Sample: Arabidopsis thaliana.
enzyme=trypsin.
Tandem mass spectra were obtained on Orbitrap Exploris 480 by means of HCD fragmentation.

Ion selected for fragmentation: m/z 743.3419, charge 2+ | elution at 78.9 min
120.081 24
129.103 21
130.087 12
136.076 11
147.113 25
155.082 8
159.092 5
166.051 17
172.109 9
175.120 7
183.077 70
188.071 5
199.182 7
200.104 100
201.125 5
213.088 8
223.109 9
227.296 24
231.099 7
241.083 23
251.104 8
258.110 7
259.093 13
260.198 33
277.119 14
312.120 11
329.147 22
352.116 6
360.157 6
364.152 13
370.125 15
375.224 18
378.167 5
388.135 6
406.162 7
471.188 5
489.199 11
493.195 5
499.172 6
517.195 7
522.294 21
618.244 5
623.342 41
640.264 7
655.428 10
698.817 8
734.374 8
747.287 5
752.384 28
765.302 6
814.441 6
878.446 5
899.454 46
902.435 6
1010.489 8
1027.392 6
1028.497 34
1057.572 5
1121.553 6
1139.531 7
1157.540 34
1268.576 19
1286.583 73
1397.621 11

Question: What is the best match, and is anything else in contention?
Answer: AQEEEFETFDLK
Confidence: 99%
Runners-up: none

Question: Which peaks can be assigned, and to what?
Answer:
| m/z | ion |
|---|---|
| 200.10 | b2 |
| 1286.58 | y10 |
| 183.08 | b2-NH3 |
| 899.45 | y7 |
| 623.34 | y5 |
| 1157.54 | y9 |
| 1028.50 | y8 |
| 260.20 | y2 |
| 752.38 | y6 |
| 147.11 | y1 |
| 120.08 | immonium F |
| 241.08 | internal EE-H2O |
| 329.15 | b3 |
| 129.10 | y1-H2O |
| 522.29 | y4 |
| 1268.58 | y10-H2O |
| 375.22 | y3 |
| 370.13 | internal EEE-H2O |
| 277.12 | internal EF |
| 259.09 | internal EE |
| 364.15 | internal TFD |
| 130.09 | y1-NH3 |
| 1397.62 | y11-NH3 |
| 312.12 | b3-NH3 |
| 172.11 | a2 |
| 734.37 | y6-H2O |
| 1010.49 | y8-H2O |
| 698.82 | y11-H2O(2+) |
| 213.09 | internal ET-H2O |
| 231.10 | internal ET |
| 1139.53 | y9-H2O |
| 258.11 | internal QE |
| 406.16 | internal EEF |
| 360.16 | internal FET-H2O |
| 388.14 | internal EEE |
| 378.17 | internal FET |
| 493.20 | internal ETFD |

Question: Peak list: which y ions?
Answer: y1, y2, y3, y4, y5, y6, y7, y8, y9 and y10.